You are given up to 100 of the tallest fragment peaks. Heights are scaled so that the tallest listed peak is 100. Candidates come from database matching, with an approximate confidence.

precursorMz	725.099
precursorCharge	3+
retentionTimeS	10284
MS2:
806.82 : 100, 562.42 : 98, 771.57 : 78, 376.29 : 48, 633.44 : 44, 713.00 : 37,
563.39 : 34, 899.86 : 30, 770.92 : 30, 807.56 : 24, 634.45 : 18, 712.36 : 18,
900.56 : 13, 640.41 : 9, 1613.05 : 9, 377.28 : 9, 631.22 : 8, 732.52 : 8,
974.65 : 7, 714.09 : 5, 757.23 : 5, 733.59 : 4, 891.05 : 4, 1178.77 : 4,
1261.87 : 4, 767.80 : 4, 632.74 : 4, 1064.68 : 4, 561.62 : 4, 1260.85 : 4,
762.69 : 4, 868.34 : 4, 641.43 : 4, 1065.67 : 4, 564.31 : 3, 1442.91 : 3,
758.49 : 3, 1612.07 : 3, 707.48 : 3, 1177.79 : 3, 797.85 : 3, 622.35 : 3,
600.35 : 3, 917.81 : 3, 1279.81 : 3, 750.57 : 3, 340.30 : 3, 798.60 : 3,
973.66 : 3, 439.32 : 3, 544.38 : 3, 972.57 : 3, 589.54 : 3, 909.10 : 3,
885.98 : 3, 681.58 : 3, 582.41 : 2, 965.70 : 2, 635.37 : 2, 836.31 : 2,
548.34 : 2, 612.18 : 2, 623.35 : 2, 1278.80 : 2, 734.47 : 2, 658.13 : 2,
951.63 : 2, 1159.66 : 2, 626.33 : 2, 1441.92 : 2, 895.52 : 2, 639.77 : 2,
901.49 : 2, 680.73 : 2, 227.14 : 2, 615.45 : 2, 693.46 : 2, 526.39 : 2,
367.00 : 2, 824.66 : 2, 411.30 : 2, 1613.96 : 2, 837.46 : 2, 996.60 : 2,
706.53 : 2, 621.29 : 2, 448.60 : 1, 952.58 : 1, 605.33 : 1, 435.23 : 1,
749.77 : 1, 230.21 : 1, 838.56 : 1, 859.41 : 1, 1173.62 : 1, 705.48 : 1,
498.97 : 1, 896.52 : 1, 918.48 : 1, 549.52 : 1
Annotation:
| m/z | ion |
|---|---|
| 376.29 | y1 |
| 562.42 | y2 |
| 633.44 | y3 |
| 732.52 | y4 |
| 340.30 | b3 |
| 439.32 | b4 |
| 640.41 | b6 |
| 951.63 | b9 |
| 1064.68 | b10 |
| 1177.79 | b11 |
| 589.54 | b11++ |
| 1278.80 | b12 |
| 770.92 | b14++ |
| 1612.07 | b15 |
| 806.82 | b15++ |
| 899.86 | b16++ |
| 544.38 | y2-H2O |
| 758.49 | y11-H2O++ |
| 622.35 | b6-H2O |
| 1260.85 | b12-H2O |
| 712.36 | b13-H2O++ |
| 377.28 | y1 isotope |
| 563.39 | y2 isotope |
| 634.45 | y3 isotope |
| 641.43 | b6 isotope |
| 733.59 | y4 isotope |
| 952.58 | b9 isotope |
Top hit: LLIVSNPVDILTYVAWK[TMT6plex] (80%) or LIIVSNPVDILTYVAWK[TMT6plex] (20%)
Precursor neutral mass: 2172.275 Da

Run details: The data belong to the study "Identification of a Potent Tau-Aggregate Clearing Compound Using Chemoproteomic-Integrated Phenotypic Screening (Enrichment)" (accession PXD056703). organism=Homo sapiens. Sample conditions: strain: SH-SY5Y; material: cell lysate; extract: streptavidin enrichment of probe-labelled proteins. Protease for the digest: trypsin. Recorded with CID fragmentation (instrument: Orbitrap Fusion Lumos). Fragment masses are of low resolution, good to about 0.5 m/z.